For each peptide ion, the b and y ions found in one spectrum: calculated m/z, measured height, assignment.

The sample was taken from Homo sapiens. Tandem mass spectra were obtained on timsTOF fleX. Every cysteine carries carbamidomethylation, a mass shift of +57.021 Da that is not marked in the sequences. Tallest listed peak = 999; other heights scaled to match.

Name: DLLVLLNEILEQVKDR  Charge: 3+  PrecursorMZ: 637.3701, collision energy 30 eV
    342.202 [384] b3
    418.241 [166] y3
    441.271 [500] b4
    622.336 [594] y10(2+)
    645.368 [521] y5
    667.439 [630] b6
    678.878 [666] y11(2+)
    735.420 [550] y12(2+)
    774.410 [739] y6
    784.954 [709] y13(2+)
    841.496 [999] y14(2+)
    1000.579 [326] y8

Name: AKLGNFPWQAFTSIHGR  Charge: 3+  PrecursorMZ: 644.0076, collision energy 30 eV
    313.223 [590] b3
    335.685 [900] y6(2+)
    370.245 [538] b4
    457.748 [681] b8(2+)
    482.283 [310] y4
    484.288 [272] b5
    521.777 [999] b9(2+)
    557.296 [643] b10(2+)
    569.315 [545] y5
    630.830 [681] b11(2+)
    631.356 [492] b6
    650.333 [598] y11(2+)
    670.363 [598] y6
    723.867 [666] y12(2+)
    728.409 [469] b7
    809.400 [500] y14(2+)
    817.432 [348] y7
    865.942 [348] y15(2+)
    888.469 [416] y8
    914.488 [674] b8
    1016.527 [439] y9
    1042.547 [310] b9
    1113.584 [651] b10
    1260.652 [371] b11
    1299.659 [439] y11

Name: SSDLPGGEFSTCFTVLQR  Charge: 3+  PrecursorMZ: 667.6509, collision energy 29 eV
    290.098 [372] b3
    308.692 [235] y5(2+)
    403.182 [293] b4
    416.262 [385] y3
    462.242 [140] y7(2+)
    500.235 [312] b5
    512.766 [245] y8(2+)
    515.330 [140] y4
    614.278 [223] b7
    616.378 [442] y5
    743.321 [325] b8
    751.359 [197] y13(2+)
    763.446 [356] y6
    799.885 [999] y14(2+)
    890.389 [86] b9
    923.477 [293] y7
    977.421 [41] b10
    1024.524 [207] y8
    1078.469 [115] b11
    1111.556 [143] y9
    1238.499 [115] b12

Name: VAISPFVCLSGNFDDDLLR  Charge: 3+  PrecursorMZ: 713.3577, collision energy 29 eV
    371.229 [589] b4
    504.243 [945] y8(2+)
    631.341 [271] y5
    632.812 [999] y11(2+)
    712.827 [542] y12(2+)
    714.419 [256] b7
    746.368 [325] y6
    762.362 [790] y13(2+)
    874.449 [457] b8
    893.436 [558] y7
    1007.479 [635] y8
    1064.501 [619] y9
    1151.533 [77] y10

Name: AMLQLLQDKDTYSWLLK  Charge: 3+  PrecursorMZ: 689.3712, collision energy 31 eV
    260.197 [445] y2
    316.169 [266] b3
    455.755 [201] y7(2+)
    557.312 [304] b5
    559.360 [255] y4
    577.316 [353] y9(2+)
    634.830 [999] y10(2+)
    646.392 [407] y5
    670.396 [331] b6
    698.859 [500] y11(2+)
    710.861 [136] b12(2+)
    755.401 [331] y12(2+)
    809.456 [125] y6
    811.943 [510] y13(2+)
    875.972 [407] y14(2+)
    910.503 [54] y7
    932.514 [673] y15(2+)
    998.035 [483] y16(2+)
    1025.530 [179] y8

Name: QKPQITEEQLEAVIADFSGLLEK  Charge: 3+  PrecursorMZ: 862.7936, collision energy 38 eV
    276.155 [745] y2
    389.239 [618] y3
    477.748 [563] b8(2+)
    502.324 [590] y4
    559.345 [345] y5
    595.356 [554] b5
    646.377 [917] y6
    793.445 [908] y7
    804.436 [91] b14(2+)
    908.472 [944] y8
    954.489 [999] b8
    979.509 [745] y9
    1053.054 [572] y19(2+)
    1165.610 [781] y21(2+)

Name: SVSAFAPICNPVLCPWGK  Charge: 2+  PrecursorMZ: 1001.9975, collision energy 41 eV
    345.177 [504] b4
    487.266 [681] y4
    492.245 [645] b5
    563.282 [999] b6
    647.297 [734] y5
    660.335 [195] b7
    760.381 [645] y6
    956.502 [928] y8
    1047.493 [371] b10
    1230.576 [88] y10
    1243.614 [601] b12
    1356.698 [460] b13
    1440.713 [504] y12
    1511.750 [495] y13
    1516.729 [88] b14